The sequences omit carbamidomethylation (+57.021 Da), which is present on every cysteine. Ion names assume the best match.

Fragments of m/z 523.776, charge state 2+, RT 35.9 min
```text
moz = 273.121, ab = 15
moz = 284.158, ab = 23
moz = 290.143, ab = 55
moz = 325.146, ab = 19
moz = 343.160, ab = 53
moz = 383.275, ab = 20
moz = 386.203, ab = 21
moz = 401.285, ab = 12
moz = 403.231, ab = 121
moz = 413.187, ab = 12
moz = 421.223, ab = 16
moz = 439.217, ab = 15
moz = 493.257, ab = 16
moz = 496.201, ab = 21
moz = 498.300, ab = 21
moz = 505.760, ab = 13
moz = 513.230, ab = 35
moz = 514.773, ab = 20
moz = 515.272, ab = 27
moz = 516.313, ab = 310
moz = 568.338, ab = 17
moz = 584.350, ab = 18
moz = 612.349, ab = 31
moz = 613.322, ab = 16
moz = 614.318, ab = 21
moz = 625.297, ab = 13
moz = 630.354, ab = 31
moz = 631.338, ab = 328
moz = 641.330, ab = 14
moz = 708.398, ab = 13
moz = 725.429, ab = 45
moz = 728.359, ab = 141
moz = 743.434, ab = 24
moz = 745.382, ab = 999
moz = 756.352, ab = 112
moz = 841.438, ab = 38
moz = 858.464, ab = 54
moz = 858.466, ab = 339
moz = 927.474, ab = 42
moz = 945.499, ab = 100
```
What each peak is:
290.143 → y2 +RD
403.231 → y3 +L
516.313 → y4 +L
631.338 → y5 +D
745.382 → y6 +N
858.466 → y7 +I
945.499 → y8 +S
273.121 → y2-NH3
386.203 → y3-NH3
498.300 → y4-H2O
614.318 → y5-NH3
728.359 → y6-NH3
841.438 → y7-NH3
421.223 → y7-NH3^2+
284.158 → b3-H2O
513.230 → b5-H2O
514.773 → precursor-H2O^2+
343.160 → internal IND
383.275 → internal LLR
Assignment: TSINDLLRD (confidence 0.99)
PTMs: none
Chemical formula: C43H75N13O17
Calculated mass: 1045.5404 Da
Backbone bonds with an ion: 7 of 8
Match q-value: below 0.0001
Protein: 2,3,4,5-tetrahydropyridine-2,6-dicarboxylate N-succinyltransferase (dapD, Q9ABE7)
Location: 268-276
Order taken from the database: R8-D9

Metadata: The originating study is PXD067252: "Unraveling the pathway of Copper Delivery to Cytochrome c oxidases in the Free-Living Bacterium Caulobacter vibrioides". Biological source: Caulobacter vibrioides NA1000. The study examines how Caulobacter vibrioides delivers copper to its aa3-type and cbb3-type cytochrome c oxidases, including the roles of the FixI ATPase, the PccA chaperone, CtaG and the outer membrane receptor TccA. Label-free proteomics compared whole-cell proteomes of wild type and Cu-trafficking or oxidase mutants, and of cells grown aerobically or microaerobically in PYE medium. The sample: strain: NA1000; material: whole cells. Digest: trypsin. Acquisition was done on timsTOF Pro.